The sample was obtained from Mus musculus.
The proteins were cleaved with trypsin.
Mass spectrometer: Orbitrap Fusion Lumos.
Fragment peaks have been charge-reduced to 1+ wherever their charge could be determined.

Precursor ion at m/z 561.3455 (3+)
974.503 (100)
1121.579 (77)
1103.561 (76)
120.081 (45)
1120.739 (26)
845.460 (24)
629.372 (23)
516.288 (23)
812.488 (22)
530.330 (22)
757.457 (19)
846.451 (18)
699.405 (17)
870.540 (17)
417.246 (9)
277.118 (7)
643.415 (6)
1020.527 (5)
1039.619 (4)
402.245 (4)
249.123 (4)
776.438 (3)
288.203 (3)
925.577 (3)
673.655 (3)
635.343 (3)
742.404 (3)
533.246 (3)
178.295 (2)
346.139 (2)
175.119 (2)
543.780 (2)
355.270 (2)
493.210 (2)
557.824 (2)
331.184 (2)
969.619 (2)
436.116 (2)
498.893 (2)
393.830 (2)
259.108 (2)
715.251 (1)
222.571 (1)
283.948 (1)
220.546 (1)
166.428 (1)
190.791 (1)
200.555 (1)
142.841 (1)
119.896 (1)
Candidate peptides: {"KIISQEILNLIELR": 0.99}
Elemental formula: C76H136N20O22; Calculated monoisotopic mass: 1681.0138 Da; Precursor error: +0.5 ppm; Intensity explained: 21%; From protein: Interferon-inducible GTPase 1 (Iigp1, Q9QZ85); Protein positions: 32-45; Taxon: Mus musculus; Stretches of unproven order: K1-I3, S4-E6
Ions assigned:
mz,ion
175.119,y1
288.203,y2
417.246,y3
530.330,y4
643.415,y5
757.457,y6
870.540,y7
355.270,b3
699.405,b6
812.488,b7
925.577,b8
1039.619,b9